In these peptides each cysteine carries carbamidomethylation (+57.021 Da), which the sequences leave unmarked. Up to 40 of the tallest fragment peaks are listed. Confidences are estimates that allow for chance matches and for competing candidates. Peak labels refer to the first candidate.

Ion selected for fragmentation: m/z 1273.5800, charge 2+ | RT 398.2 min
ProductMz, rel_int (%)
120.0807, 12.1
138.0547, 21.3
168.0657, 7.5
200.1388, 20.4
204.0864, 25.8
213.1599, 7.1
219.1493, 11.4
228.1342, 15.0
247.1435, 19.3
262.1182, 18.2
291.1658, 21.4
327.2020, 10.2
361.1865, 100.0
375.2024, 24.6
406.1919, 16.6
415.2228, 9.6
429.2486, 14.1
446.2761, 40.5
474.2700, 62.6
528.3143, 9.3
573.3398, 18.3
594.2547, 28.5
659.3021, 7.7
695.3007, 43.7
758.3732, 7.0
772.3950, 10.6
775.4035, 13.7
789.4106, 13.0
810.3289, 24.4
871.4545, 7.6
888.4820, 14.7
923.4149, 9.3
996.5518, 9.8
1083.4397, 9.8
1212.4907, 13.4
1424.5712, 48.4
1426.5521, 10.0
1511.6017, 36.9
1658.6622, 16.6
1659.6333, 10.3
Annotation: 291.1658: y3 +SGK, 406.1919: y4 +D, 594.2547: y6 +GM, 695.3007: y7 +T, 810.3289: y8 +D, 923.4149: y9 +L, 1083.4397: y10 +C, 1212.4907: y11 +E, 1424.5712: y13 +PD, 1511.6017: y14 +S, 1658.6622: y15 +F, 247.1435: b2 +VF, 361.1865: b3 +N, 474.2700: b4 +I, 573.3398: b5 +V, 775.4035: b7 +SD, 888.4820: b8 +L, 758.3732: b7-NH3, 871.4545: b8-NH3, 219.1493: a2, 446.2761: a4, 200.1388: int(NI-CO), 213.1599: int(IV), 228.1342: int(NI), 262.1182: int(FN), 327.2020: int(NIV), 375.2024: int(FNI), 120.0807: imm. F
Suggested sequence: VFNIVSDLFSPDECLDTGMDSGK (very high)
Mods: only the fixed ones
Formula: C109H168N26O40S2
Monoisotopic mass: 2545.1353 Da
Intensity explained: 82%
Protein: Fibrous sheath-interacting protein 2 (FSIP2, Q5CZC0)
Position in protein: 3699-3721
Organism: Homo sapiens
Stretches of unproven order: V1-F2, S6-D7, P11-D12, G18-M19, S21-K23

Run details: Organism(s): Homo sapiens. Conditions of this sample: material: ejaculated spermatozoa. enzyme=trypsin. The technique used to fragment the peptides was HCD.